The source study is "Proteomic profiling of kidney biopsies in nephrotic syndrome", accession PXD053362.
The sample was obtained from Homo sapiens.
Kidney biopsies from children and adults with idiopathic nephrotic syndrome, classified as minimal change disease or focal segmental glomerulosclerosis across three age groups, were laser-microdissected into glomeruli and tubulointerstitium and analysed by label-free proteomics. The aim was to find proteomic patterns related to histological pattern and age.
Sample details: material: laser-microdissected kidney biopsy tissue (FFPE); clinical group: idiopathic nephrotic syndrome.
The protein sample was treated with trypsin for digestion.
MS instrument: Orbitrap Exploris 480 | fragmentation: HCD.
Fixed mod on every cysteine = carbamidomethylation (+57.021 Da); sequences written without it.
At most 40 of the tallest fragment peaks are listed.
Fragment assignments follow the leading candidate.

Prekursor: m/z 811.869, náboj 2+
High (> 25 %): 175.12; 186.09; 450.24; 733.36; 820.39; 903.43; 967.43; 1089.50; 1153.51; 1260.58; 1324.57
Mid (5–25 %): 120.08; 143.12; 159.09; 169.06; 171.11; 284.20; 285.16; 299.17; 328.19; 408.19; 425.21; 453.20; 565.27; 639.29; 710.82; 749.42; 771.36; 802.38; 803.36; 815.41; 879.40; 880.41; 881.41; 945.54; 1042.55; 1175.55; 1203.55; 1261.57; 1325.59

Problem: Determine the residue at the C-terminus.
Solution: R (arginine).

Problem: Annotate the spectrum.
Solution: y1 +R = 175.12, y3 +FQ = 450.24, y4 +D = 565.27, y6 +PA = 733.36, y7 +S = 820.39, y8 +M[+15.9949] = 967.43, y9 +W = 1153.51, y11 +GN = 1324.57, b2 +GQ = 186.09, b3 +L = 299.17, y7-H2O = 802.38, y8-CH4SO = 903.43, y9-CH4SO = 1089.50, y10-CH4SO = 1203.55, y11-CH4SO = 1260.58, y12-NH3 2+ = 710.82, b2-NH3 = 169.06, b5-NH3 = 453.20, b6-NH3 = 639.29, LG-CO internal = 143.12, LG internal = 171.11, LGN internal = 285.16, imm. F = 120.08, imm. W = 159.09

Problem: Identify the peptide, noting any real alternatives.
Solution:
#1 GQLGNWM[+15.9949]SPADFQR (confidence 99%)